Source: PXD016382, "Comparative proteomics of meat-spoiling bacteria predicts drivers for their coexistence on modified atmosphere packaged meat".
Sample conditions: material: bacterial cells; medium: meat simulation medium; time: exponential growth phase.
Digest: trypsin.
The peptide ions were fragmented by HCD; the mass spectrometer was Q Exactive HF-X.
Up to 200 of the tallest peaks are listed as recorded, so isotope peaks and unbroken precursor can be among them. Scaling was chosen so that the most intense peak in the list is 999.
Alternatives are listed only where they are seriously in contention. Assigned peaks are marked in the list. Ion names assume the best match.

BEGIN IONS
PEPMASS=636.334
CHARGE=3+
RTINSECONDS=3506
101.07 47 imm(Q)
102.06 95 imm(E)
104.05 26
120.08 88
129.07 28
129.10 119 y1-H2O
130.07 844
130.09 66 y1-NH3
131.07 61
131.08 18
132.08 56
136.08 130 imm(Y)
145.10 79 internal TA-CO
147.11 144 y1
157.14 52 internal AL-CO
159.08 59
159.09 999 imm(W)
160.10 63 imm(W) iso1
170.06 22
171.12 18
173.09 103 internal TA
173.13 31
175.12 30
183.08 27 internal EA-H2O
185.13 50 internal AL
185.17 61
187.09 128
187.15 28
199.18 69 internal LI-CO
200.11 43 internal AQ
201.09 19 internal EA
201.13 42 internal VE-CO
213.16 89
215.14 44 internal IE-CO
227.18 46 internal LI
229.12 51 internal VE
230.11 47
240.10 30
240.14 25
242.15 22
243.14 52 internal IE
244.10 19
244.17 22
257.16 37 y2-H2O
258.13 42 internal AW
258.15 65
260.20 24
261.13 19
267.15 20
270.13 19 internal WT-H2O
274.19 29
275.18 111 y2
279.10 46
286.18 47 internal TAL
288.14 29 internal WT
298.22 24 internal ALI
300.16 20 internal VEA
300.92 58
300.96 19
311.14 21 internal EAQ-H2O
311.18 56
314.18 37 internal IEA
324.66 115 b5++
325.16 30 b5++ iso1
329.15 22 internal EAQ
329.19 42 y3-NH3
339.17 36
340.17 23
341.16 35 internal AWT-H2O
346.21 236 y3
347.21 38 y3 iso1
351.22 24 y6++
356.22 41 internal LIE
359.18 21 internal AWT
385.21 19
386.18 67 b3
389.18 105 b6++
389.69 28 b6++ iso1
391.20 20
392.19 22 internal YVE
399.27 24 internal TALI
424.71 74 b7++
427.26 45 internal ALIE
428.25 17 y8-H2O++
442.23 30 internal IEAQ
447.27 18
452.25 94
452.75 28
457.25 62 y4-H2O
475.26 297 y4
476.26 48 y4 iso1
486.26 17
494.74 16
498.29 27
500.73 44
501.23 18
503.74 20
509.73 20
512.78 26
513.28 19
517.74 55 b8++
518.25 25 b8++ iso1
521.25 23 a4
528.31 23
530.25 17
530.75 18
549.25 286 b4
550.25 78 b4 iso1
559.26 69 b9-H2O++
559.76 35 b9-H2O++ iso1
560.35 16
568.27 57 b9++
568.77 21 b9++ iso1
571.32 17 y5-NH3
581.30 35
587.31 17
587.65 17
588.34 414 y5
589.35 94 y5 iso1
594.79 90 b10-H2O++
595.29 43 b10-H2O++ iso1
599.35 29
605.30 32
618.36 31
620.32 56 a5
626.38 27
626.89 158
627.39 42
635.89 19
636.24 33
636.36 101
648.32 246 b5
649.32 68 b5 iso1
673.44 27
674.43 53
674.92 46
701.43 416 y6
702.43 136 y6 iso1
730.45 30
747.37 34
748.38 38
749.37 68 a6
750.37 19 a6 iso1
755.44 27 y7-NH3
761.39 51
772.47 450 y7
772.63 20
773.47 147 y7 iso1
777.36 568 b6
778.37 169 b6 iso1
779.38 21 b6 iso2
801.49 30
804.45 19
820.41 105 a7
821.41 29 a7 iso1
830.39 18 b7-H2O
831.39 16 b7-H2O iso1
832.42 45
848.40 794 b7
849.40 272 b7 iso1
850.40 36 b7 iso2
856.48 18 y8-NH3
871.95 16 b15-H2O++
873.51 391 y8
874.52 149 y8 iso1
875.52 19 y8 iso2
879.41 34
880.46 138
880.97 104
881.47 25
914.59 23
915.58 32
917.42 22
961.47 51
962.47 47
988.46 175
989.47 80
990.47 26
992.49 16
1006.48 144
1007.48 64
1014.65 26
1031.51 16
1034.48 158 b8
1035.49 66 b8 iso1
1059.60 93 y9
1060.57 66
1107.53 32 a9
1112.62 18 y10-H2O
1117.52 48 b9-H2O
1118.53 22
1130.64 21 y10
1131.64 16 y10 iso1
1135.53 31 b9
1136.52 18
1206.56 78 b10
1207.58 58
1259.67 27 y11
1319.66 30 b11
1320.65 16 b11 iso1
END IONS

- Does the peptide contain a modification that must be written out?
  Negative.

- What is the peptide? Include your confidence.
  1. RDNYVEAWTALIEAQK | 0.99

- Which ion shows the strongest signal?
  The ion imm(W) accounts for m/z 159.09: the immonium ion of tryptophan.

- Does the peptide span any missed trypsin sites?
  1, after R1.